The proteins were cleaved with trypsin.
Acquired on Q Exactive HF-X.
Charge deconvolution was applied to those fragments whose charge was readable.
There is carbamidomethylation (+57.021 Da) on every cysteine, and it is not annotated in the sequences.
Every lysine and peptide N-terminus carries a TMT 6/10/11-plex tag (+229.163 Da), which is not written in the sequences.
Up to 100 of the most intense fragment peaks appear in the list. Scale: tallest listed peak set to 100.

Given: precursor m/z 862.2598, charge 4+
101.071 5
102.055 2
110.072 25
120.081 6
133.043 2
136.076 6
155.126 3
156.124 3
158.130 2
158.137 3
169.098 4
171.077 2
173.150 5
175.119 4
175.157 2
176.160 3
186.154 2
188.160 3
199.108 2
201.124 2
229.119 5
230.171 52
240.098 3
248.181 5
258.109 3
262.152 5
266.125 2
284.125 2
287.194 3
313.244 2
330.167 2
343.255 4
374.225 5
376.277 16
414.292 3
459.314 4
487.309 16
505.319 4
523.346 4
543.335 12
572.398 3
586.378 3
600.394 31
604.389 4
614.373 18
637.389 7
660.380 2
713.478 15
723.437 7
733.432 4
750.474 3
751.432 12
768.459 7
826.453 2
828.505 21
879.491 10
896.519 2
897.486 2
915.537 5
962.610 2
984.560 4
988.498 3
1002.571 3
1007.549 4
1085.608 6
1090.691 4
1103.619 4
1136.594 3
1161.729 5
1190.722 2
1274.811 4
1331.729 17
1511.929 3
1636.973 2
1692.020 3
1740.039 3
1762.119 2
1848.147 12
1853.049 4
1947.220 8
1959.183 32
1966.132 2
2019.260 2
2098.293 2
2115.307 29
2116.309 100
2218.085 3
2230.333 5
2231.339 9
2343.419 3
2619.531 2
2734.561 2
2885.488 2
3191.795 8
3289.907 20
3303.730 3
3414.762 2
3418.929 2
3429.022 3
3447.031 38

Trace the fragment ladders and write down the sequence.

The precursor ion (m/z 862.2598, charge 4+) has a neutral mass of 3445.010 Da.

y ladder as read from the C-terminus, with water plus a proton (19.018) as the base:
y1 376.277: +357.259 = K(+229.16)
y2 505.319: +129.042 = E
y3 604.389: +99.070 = V
y4 733.432: +129.043 = E
y5 1090.691: +357.259 = K(+229.16)
y6 1161.729: +71.038 = A
y7 1274.811: +113.082 = L/I
y? 1848.147: +573.336 = residues left unassigned
y? 1947.220: +99.073 = V
y? 2115.307: +168.087 = a gap, perhaps A + P
y? 2230.333: +115.026 = D
y? 2343.419: +113.086 = L/I
From the end of the y ladder to the whole peptide (MH+): 1102.60 = residues left unassigned

The b-ion series, read from the N-terminus, with a start of 1.007 (one proton):
b1 287.194: +286.187 = G with the terminal +229.16
b2 374.225: +87.031 = S
b3 487.309: +113.084 = L/I
b4 600.394: +113.085 = L/I
b5 713.478: +113.084 = L/I
b6 828.505: +115.027 = D
b7 915.537: +87.032 = S
b8 1002.571: +87.034 = S
b9 1103.619: +101.048 = T
b11 1331.729: +228.110 = a gap, perhaps D + L/I, or E + V, or M + P

What the steps support is GSLLLDSSTLD[168.087 Da]V[573.336 Da]LAKEVEK; they leave the rest open. Leu and Ile weigh the same, so both are written L.

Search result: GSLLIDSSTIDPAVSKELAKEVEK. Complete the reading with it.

Gap 168.087 -> PA (168.090)
Gap 573.336 -> SK(tmt)E (573.333)
The peptide's calculated mass is 3445.010 Da.

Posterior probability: 0.99
What each peak is: 102.055 = Imm-E; 230.171 = whole tag; 284.125 = int. DPA; 287.194 = b1; 330.167 = int. TID; 374.225 = b2; 376.277 = y1; 459.314 = a3; 487.309 = b3; 505.319 = y2; 572.398 = a4; 586.378 = y3-H2O; 600.394 = b4; 604.389 = y3; 713.478 = b5; 733.432 = y4; 828.505 = b6; 915.537 = b7; 984.560 = b8-H2O; 1002.571 = b8; 1085.608 = b9-H2O; 1090.691 = y5; 1103.619 = b9; 1161.729 = y6; 1274.811 = y7; 1331.729 = b11; 1848.147 = y10; 1947.220 = y11; 2098.293 = y13-NH3; 2115.307 = y13; 2230.333 = y14; 2231.339 = y14 isotope; 2343.419 = y15